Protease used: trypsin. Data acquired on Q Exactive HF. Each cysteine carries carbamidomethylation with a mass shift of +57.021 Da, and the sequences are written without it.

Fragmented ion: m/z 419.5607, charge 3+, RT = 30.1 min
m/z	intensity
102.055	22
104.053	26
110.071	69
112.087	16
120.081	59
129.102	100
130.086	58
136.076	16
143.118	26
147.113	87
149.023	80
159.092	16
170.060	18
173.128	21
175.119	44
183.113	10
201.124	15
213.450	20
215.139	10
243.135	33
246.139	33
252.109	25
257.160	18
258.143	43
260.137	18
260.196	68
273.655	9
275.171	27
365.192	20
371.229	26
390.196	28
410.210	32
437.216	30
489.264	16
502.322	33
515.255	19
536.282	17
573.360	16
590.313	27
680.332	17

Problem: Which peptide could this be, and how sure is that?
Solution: LNHAM[Oxidation]TALEIK 99%

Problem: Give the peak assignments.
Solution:
102.055: imm. E
104.053: imm. M
110.071: imm. H
129.102: y1-H2O
130.086: y1-NH3
147.113: y1
260.196: y2
365.192: b3
371.229: y3-H2O
502.322: y4
573.360: y5

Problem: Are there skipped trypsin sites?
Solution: There are none.